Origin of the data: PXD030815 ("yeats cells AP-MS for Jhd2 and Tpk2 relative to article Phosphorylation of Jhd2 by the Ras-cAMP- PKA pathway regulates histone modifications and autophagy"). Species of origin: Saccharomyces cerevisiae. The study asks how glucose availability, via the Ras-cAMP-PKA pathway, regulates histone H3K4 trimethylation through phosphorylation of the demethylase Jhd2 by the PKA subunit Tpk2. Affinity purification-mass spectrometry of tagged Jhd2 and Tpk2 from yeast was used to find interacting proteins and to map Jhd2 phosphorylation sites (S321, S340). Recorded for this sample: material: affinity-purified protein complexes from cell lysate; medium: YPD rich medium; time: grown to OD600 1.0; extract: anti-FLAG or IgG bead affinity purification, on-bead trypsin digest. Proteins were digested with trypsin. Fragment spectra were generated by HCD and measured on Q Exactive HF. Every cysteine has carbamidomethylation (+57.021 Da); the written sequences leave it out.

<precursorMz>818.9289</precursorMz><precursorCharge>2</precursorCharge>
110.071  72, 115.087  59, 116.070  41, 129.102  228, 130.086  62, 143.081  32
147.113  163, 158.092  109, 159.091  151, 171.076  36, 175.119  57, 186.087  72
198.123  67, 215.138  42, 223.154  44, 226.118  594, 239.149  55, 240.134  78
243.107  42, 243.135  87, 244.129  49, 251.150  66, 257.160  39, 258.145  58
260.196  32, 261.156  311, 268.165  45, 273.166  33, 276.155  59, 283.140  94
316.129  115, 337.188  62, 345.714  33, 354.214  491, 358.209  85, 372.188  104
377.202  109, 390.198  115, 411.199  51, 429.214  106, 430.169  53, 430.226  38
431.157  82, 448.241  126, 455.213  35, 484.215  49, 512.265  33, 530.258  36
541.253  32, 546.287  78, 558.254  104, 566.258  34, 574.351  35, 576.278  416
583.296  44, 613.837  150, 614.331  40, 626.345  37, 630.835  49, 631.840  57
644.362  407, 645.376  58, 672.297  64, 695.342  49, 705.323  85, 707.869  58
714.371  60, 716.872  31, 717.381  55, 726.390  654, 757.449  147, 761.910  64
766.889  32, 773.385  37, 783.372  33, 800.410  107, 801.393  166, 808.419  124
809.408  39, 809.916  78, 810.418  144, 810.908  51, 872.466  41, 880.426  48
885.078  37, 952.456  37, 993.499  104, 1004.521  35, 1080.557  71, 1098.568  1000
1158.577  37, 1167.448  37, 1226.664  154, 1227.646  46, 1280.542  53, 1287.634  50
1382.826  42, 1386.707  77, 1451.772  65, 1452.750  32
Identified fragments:
y_1-18: 129.102
y_1-17: 130.086
y_1: 147.113
a_2: 158.092
b_2: 186.087
internal PQ-28: 198.123
internal PQ: 226.118
internal QK: 257.160
y_2-18: 258.145
internal PVA: 268.165
y_2: 276.155
b_3: 283.140
internal PQK: 354.214
y_3: 377.202
b_4: 411.199
y_4-18: 430.226
y_4: 448.241
internal PEDI: 455.213
y_11^2: 613.837
y_6-18: 626.345
b_12^2: 630.835
y_6: 644.362
y_13-18^2: 717.381
y_13^2: 726.390
y_7: 757.449
y_14^2: 761.910
precursor-17^2: 810.418
y_8: 872.466
b_9: 993.499
y_10-18: 1080.557
y_10: 1098.568
y_11: 1226.664
y_13: 1451.772
Best hit: NAPQKPEDIPVATEK
Conf.: near certain
Runners-up: none in contention
Modified residues: none
Precursor error: -2.2 ppm
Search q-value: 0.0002
Source protein: Flavoprotein-like protein YCP4 (YCP4, P25349)
Residues: 51-65
Protein's organism: Saccharomyces cerevisiae
Cleavage: one end was not made by the enzyme
Order taken from the database: P6-E7, P10-V11